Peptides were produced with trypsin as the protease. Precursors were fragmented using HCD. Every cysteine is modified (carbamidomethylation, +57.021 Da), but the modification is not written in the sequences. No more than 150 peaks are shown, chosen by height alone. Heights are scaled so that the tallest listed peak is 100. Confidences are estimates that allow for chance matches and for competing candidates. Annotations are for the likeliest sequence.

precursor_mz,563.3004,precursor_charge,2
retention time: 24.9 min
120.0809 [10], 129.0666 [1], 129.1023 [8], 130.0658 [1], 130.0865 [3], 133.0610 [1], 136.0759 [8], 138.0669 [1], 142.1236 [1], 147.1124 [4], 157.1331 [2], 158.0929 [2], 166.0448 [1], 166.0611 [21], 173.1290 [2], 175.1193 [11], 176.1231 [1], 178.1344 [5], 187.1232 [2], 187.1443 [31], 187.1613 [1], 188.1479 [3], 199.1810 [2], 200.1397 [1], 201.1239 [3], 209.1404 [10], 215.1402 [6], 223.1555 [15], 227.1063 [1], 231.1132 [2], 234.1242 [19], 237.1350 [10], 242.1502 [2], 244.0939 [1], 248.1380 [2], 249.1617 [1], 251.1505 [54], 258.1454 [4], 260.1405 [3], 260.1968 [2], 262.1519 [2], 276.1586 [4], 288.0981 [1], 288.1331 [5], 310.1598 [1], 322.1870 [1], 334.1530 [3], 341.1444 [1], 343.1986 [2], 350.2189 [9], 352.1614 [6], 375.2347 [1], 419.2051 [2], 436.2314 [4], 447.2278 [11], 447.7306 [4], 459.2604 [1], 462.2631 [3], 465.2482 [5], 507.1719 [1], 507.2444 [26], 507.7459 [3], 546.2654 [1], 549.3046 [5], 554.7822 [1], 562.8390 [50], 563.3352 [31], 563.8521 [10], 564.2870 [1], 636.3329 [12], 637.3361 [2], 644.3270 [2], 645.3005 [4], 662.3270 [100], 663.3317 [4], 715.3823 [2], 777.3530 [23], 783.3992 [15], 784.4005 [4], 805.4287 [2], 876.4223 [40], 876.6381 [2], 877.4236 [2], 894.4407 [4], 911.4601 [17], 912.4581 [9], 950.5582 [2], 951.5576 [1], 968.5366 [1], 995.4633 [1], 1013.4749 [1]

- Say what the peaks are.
  y1 (175.1193) | y2 (262.1519) | y3 (375.2347) | y4 (462.2631) | y5 (549.3046) | y6 (636.3329) | y7 (783.3992) | y8 (911.4601) | b2 (215.1402) | b3 (343.1986) | y1-NH3 (158.0929) | y6-NH3²⁺ (310.1598) | y8-NH3 (894.4407) | y8-H2O²⁺ (447.2278) | a2 (187.1443) | precursor-NH3²⁺ (554.7822) | imm. F (120.0809) | y1 13C (176.1231) | a2 13C (188.1479) | y8-H2O²⁺ 13C (447.7306) | y6 13C (637.3361) | y7 13C (784.4005) | y8 13C (912.4581)

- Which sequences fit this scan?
  TIQFSSSLSR (firm, 99%)

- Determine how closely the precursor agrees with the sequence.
  The calculated m/z is 563.2986, so the error is +3.2 ppm.

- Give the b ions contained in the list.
  b2 and b3.

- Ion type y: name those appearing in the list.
  y1, y2, y3, y4, y5, y6, y7 and y8.

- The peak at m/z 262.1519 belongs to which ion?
  The ion y2 accounts for m/z 262.1519: the last 2 residues (SR), charge 1+.